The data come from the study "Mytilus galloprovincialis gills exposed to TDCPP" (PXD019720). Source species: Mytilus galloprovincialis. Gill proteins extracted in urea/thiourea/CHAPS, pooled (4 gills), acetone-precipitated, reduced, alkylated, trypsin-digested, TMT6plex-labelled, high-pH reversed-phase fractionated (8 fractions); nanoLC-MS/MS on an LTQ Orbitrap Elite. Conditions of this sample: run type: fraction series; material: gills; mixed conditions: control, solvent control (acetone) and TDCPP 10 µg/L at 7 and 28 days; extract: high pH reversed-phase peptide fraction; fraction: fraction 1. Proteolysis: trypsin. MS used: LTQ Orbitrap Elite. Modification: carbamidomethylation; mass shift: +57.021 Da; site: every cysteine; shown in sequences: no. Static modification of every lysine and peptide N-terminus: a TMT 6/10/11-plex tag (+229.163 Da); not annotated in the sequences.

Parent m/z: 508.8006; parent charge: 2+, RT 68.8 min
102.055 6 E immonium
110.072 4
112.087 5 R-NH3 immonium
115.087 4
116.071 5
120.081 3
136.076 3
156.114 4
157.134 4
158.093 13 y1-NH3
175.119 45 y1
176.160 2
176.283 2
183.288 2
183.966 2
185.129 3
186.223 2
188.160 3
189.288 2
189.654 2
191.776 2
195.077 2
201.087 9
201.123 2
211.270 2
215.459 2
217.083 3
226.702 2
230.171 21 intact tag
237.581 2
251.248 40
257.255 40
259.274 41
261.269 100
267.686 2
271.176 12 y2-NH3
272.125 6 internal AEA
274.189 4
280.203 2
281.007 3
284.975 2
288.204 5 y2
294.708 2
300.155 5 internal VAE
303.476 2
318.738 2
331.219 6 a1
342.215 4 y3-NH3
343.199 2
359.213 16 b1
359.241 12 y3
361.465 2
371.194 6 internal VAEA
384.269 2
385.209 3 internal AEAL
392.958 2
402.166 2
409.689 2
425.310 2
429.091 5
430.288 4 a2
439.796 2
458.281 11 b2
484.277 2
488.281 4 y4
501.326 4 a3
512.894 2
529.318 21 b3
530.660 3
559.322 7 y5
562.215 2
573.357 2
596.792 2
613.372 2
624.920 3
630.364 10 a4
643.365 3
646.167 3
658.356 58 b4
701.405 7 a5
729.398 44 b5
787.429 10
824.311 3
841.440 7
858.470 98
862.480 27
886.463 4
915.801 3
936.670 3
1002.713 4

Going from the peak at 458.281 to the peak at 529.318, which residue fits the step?
Peak-to-peak difference 71.037; matches alanine (A), residue mass 71.037.

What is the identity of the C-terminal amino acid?
R, that is, arginine.

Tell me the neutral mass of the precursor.
The m/z less the proton mass (1.00728), all multiplied by 2, is 1015.587 Da.

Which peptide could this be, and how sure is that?
* EVAEALR: 99%

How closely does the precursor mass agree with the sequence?
Theoretical m/z = 508.8005, thus error = +0.1 ppm.